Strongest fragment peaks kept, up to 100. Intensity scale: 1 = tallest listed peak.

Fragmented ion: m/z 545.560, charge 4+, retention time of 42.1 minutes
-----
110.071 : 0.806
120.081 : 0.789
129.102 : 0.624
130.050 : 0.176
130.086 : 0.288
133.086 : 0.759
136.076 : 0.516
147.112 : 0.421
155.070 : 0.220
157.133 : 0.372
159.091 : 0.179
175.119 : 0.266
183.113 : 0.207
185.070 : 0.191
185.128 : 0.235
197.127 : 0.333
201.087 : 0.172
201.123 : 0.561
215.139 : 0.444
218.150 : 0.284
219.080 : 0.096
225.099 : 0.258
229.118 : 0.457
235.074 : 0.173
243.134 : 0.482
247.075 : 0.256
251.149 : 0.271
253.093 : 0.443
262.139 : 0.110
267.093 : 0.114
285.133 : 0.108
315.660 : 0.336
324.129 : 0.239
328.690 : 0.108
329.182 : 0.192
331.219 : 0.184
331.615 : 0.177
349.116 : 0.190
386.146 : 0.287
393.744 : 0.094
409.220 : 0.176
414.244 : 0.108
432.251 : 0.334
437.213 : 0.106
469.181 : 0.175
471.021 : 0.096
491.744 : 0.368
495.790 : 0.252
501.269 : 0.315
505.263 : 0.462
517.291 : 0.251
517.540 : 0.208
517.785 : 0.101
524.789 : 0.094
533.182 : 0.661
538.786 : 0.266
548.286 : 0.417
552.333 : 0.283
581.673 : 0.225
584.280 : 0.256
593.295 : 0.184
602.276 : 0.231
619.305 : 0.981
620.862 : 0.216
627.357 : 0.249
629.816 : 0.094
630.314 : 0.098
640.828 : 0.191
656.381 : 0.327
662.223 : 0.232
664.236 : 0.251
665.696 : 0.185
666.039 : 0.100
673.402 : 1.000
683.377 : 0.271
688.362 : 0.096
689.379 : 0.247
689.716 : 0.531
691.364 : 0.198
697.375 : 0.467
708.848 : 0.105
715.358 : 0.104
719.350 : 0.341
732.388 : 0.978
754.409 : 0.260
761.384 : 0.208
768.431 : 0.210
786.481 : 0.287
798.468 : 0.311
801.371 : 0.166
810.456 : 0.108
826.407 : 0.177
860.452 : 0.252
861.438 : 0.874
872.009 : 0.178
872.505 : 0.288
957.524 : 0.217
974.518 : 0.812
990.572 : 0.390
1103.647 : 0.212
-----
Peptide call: LADHFGGKLHLGFIQIREK [99%]
Mods: none | Chemical formula: C101H159N29O25 | Calculated mass: 2178.2062 Da | Explained intensity: 37% | Backbone bonds with an ion: 13 of 18 | Protein: Putative RNA-binding protein Luc7-like 1 (LUC7L, Q9NQ29) | Residues: 206-224 | Species: Homo sapiens
Annotation:
ion	m/z
y1 +K	147.112
y3 +RE	432.251
y5 +QI	673.402
y6 +I	786.481
y6^2+	393.744
y8 +GF	990.572
y8^2+	495.790
y9 +L	1103.647
y9^2+	552.333
y10^2+ +H	620.862
y10^3+	414.244
y14^2+	798.468
y15^2+ +F	872.009
y15^3+	581.673
y16^3+ +H	627.357
y17^3+ +D	665.696
y18^3+ +A	689.379
b2 +LA	185.128
b4 +DH	437.213
b5 +F	584.280
b8 +GGK	826.407
b10^2+ +LH	538.786
b13^2+ +LGF	697.375
y1-H2O	129.102
y1-NH3	130.086
y5-NH3	656.381
y5-NH3^2+	328.690
b13-H2O^2+	688.362
a2	157.133
a4	409.220
int ADH	324.129
imm H	110.071
imm F	120.081
y18^3+ M+1	689.716
y15^2+ M+1	872.505

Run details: Origin (species): Homo sapiens. Digested with trypsin. For these spectra the fragmentation method was HCD.